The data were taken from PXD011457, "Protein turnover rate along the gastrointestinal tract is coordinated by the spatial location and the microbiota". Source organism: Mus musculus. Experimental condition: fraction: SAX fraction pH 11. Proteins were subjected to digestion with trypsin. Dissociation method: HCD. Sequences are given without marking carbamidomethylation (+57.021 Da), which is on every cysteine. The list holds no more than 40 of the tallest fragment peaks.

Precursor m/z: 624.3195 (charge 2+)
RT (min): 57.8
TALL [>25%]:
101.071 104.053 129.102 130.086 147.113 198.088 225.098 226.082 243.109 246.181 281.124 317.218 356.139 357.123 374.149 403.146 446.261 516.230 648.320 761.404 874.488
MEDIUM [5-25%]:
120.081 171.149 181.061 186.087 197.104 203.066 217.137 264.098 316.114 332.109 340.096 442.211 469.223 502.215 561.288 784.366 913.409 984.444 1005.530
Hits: {"QNMILSDEAVK": "99%"}
PTMs: none
Calculated mass: 1246.6227 Da
Precursor error: +1.4 ppm
Explained intensity: 77%
Source protein: Transport and Golgi organization protein 1 homolog (Mia3, Q8BI84)
Residues: 1281-1291
Measured neutral mass: 1246.624 Da
Interpreted peaks: 761.404 y7+, 357.123 b3-NH3+, 147.113 y1+, 648.320 y6+, 129.102 y1-H2O+, 104.053 imm. M, 403.146 int. SDEA, 243.109 b2+, 225.098 b2-H2O+, 226.082 b2-NH3+, 130.086 y1-NH3+, 874.488 y8+, 246.181 y2+, 446.261 y4+, 356.139 b3-H2O+, 101.071 a1+, 317.218 y3+, 374.149 b3+, 316.114 int. DEA, 469.223 b4-H2O+, 913.409 b8-H2O+, 784.366 b7-H2O+, 332.109 int. SDE, 1005.530 y9+, 984.444 b9-H2O+, 561.288 y5+, 203.066 int. SD